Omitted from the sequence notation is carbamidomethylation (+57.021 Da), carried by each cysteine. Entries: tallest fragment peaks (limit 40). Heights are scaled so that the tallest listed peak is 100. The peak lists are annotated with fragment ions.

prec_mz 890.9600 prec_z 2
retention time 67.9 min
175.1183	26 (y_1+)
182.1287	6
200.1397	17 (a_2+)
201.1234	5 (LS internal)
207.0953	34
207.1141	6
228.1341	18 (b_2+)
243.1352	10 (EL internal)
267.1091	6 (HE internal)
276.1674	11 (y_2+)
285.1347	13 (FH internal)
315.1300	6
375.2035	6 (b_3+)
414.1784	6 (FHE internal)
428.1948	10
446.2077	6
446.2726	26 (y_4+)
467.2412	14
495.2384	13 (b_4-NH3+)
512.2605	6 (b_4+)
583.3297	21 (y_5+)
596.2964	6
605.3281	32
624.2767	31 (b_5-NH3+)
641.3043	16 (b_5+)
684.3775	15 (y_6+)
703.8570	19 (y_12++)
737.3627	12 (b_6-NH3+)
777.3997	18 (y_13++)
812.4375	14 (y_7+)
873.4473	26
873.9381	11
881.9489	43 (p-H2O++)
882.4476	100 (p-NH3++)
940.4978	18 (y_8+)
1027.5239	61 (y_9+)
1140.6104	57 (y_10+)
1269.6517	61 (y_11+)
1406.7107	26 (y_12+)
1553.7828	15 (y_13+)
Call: QVFHELSQQTHGITR
Match probability: 0.99
Modified residues: none | Formula: C77H121N25O24 | Precursor mass error: +2.1 ppm | Backbone bonds with an ion: 12 of 14 | From protein: Mucin-16 (MUC16, Q8WXI7) | Stretches of unproven order: Q1-V2, G12-I13

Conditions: Species sampled: Homo sapiens. Experimental condition: strain: OVISE; material: cultured cells; genotype: ARID1A mutant with tet-inducible wild-type ARID1A; treatment: doxycycline (ARID1A induction); dose: 1 µg/ml; time: 96 h; medium: RPMI 1640 with 10% fetal calf serum. Protein digestion was performed with trypsin. Fragment ions were generated by HCD.